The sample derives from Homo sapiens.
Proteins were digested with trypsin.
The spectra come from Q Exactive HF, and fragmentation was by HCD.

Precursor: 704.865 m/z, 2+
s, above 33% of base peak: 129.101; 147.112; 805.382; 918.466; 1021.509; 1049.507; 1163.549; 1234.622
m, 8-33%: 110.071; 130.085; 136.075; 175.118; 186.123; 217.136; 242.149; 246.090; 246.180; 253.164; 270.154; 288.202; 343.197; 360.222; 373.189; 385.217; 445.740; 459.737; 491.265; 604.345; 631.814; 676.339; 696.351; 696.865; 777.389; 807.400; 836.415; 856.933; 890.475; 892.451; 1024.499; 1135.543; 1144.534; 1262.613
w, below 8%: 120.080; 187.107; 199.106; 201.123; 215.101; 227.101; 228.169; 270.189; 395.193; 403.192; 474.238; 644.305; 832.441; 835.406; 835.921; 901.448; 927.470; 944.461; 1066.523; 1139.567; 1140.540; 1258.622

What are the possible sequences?
LRDYQELMNVK (99%)

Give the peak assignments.
1163.549: b9 | 805.382: b6 | 918.466: b7 | 1049.507: b8 | 147.112: y1 | 1234.622: a10 | 129.101: y1-H2O | 1021.509: a8 | 1262.613: b10 | 246.180: y2 | 360.222: y3 | 130.085: y1-NH3 | 676.339: b5 | 696.351: precursor-NH3++ | 459.737: b7++ | 604.345: y5 | 136.075: immonium Y | 491.265: y4 | 246.090: MN internal | 253.164: b2-NH3 | 343.197: y3-NH3 | 631.814: b10++ | 890.475: a7 | 777.389: a6 | 385.217: b3 | 1024.499: y8 | 270.189: b2 | 901.448: b7-NH3 | 474.238: y4-NH3 | 403.192: b6++ | 228.169: y2-H2O

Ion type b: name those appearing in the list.
b2, b3, b5, b6, b7, b8, b9 and b10.

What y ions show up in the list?
y1, y2, y3, y4, y5 and y8.